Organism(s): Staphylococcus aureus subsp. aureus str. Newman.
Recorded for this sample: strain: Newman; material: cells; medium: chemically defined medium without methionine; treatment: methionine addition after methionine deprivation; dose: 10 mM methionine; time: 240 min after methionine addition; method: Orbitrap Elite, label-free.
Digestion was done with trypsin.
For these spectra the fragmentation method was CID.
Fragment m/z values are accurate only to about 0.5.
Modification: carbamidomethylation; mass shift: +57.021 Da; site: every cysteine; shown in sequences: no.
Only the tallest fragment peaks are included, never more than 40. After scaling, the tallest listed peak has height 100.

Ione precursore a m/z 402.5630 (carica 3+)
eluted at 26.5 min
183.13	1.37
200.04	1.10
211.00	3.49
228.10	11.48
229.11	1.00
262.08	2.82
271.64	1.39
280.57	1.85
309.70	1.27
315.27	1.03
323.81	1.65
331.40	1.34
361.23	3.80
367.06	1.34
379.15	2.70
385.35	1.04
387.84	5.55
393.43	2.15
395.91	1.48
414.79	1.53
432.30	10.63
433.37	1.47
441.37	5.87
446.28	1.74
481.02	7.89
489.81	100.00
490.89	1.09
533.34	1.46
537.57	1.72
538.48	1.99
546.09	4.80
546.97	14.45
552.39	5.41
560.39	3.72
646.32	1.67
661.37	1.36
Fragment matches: 262.08 (y2), 361.23 (y3), 432.30 (y4), 560.39 (y5), 441.37 (y8^2), 489.81 (y9^2), 546.97 (y10^2), 228.10 (b2), 387.84 (b7^2), 433.37 (y4 isotope)
Leading candidate: INPHALQAVSR
Confidence: 99%
Modified residues: none
Formula: C52H88N18O15
Calculated monoisotopic mass: 1204.6677 Da
Precursor error: -0.4 ppm
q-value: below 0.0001
Taxon: Staphylococcus aureus
Measured neutral mass: 1204.667 Da
Stretches of unproven order: H4-L6, S10-R11